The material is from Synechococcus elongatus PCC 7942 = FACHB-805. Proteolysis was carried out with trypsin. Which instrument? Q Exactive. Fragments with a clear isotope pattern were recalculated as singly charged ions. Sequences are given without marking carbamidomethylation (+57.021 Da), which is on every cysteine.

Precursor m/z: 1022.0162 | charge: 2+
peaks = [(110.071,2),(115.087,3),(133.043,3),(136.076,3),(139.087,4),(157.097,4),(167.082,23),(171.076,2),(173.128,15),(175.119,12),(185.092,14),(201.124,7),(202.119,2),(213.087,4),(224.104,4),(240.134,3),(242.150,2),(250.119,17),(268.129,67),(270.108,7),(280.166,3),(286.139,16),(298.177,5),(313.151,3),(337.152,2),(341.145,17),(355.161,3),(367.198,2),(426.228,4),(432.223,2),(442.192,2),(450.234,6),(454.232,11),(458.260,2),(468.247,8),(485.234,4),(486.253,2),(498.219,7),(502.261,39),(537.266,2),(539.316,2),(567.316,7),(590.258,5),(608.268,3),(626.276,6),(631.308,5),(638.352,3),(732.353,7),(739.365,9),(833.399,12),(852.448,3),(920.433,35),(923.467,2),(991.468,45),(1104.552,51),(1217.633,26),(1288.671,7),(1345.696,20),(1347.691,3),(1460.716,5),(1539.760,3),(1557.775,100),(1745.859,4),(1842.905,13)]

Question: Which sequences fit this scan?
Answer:
#1 SLPSTPDGAILASTTEPTER, probability 99%

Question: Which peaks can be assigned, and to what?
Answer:
- y1 +R, 175.119
- y4 +PTE, 502.261
- y5 +E, 631.308
- y6 +T, 732.353
- y7 +T, 833.399
- y8 +S, 920.433
- y9 +A, 991.468
- y10 +L, 1104.552
- y11 +I, 1217.633
- y12 +A, 1288.671
- y13 +G, 1345.696
- y14 +D, 1460.716
- y15 +P, 1557.775
- y17 +ST, 1745.859
- y18 +P, 1842.905
- b2 +SL, 201.124
- b3 +P, 298.177
- b5 +ST, 486.253
- y4-NH3, 485.234
- y15-H2O, 1539.760
- b3-H2O, 280.166
- b4-H2O, 367.198
- b5-H2O, 468.247
- a2, 173.128
- a5, 458.260
- int(PS-CO), 157.097
- int(PS-H2O), 167.082
- int(PS), 185.092
- int(PD), 213.087
- int(GAI), 242.150
- int(PST-H2O), 268.129
- int(PDG), 270.108
- int(PST), 286.139
- int(PDGA), 341.145
- int(PDGAI), 454.232
- int(PSTPD), 498.219
- int(PDGAIL), 567.316

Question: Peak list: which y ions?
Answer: y1, y4, y5, y6, y7, y8, y9, y10, y11, y12, y13, y14, y15, y17 and y18.

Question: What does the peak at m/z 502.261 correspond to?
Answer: The identity of the m/z 502.261 peak is y4: the last 4 residues (PTER), charge 1+.

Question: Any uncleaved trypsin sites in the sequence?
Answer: It has none.

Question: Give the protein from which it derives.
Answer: Pentapeptide repeat (Synpcc7942_0415, Q31R72), residues 143 to 162.